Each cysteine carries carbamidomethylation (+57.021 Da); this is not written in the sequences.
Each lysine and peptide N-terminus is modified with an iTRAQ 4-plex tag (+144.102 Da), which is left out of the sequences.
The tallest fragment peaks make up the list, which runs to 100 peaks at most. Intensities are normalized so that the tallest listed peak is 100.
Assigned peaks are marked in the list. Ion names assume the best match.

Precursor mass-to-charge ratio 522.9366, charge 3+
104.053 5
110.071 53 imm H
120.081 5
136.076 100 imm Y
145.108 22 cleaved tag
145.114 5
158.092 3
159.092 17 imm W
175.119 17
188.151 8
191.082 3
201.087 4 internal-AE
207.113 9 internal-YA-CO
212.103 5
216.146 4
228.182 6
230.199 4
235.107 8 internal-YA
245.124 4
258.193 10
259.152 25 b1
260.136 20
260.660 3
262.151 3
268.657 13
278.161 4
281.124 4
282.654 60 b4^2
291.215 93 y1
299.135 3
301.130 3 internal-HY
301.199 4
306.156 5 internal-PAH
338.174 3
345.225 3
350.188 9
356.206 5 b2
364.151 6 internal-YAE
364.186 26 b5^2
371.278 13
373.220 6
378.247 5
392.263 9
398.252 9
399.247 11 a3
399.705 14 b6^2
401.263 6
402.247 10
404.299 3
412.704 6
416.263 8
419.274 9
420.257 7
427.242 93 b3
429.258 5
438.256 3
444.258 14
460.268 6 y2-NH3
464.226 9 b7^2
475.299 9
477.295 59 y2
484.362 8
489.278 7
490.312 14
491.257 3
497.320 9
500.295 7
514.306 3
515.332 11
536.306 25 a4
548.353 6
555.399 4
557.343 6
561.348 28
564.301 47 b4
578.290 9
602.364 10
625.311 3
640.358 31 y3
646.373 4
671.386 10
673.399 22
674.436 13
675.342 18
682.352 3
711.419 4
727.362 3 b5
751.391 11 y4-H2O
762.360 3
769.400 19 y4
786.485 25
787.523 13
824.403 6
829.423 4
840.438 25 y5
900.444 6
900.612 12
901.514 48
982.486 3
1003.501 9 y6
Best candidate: NPAHYAEYWK (0.99)
Mods: only the fixed ones
Calculated mass: 1565.7870 Da
Mass error: +0.6 ppm
Organism: Mus musculus
Order not shown by the fragments: none

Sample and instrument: Source species: Mus musculus. Protease used: trypsin. Mass spectrometer: Q Exactive.